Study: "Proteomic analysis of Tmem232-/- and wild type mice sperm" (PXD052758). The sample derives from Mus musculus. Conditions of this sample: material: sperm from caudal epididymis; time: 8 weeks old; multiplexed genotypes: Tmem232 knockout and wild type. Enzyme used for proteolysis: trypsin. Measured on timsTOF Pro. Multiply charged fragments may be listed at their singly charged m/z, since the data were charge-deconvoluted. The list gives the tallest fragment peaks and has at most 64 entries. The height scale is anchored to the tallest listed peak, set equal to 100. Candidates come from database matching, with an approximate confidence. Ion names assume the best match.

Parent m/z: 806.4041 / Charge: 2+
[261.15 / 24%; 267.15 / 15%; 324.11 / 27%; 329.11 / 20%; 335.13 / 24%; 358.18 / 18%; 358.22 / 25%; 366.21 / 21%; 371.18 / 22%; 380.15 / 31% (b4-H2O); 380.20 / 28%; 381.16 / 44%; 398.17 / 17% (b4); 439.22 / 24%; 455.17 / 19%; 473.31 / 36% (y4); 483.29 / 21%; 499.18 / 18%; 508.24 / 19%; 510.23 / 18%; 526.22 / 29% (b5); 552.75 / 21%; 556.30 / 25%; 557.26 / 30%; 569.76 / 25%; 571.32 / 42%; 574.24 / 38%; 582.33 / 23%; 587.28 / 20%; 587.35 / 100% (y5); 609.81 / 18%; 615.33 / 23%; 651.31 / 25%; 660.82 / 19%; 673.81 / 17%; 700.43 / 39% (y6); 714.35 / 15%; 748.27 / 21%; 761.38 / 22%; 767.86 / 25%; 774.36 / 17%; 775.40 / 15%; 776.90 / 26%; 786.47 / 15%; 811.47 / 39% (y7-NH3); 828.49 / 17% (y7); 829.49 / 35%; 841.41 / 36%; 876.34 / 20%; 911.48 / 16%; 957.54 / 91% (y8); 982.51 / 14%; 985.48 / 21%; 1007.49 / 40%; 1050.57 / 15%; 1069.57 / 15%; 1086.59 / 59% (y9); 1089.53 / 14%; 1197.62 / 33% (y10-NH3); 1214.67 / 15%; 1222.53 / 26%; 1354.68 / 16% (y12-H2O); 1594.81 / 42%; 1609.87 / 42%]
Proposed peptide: [Gln->pyro-Glu]-QQGTQEEQLNVNLK, probability 99%
Chemical formula: C67H110N20O26 | Error: +2.3 ppm | Share of listed intensity explained: 29% | Backbone bonds with an ion: 7 of 13 | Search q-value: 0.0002 | Protein: Basal cell adhesion molecule (Bcam, Q9R069) | Protein positions: 299-312 | Observed mass: 1610.794 Da